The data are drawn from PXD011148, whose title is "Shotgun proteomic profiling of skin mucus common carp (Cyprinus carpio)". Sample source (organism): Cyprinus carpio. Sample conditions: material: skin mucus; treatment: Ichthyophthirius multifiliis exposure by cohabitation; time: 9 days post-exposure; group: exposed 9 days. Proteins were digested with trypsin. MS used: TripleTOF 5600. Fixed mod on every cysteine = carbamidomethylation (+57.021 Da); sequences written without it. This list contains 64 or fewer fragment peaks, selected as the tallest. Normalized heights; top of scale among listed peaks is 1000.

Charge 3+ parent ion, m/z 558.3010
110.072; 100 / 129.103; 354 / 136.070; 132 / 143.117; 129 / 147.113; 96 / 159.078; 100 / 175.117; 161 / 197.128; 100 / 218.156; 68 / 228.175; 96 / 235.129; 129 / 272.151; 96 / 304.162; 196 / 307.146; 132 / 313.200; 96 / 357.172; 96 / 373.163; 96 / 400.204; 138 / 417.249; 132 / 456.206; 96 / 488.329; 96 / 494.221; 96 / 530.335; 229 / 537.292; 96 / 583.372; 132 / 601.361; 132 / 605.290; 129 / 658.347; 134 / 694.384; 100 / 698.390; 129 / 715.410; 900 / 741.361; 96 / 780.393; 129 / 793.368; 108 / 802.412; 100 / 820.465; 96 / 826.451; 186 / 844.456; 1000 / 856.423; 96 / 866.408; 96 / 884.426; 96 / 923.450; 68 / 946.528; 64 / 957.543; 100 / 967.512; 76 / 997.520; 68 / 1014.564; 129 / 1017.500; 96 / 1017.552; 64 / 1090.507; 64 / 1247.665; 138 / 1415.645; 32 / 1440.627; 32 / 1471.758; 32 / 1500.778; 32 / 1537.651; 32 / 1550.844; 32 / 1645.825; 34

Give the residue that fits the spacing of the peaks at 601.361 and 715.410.
The residue matching the gap of 114.049 is asparagine (N), residue mass 114.043.

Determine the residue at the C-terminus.
Arginine (R)

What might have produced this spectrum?
LLDIFQNNNALLER
Conf.: 90%

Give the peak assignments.
m/z 175.117: y1
m/z 304.162: y2
m/z 417.249: y3
m/z 530.335: y4
m/z 601.361: y5
m/z 698.390: y6-NH3
m/z 715.410: y6
m/z 826.451: b7-H2O
m/z 844.456: b7

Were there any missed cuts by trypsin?
No site was missed.

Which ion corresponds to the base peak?
The identity of the m/z 844.456 peak is b7: the first 7 residues (LLDIFQN), charge 1+.

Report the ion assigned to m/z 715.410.
m/z: 715.410 | Ion: y6 | Description: the last 6 residues (NALLER), charge 1+

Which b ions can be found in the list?
b7.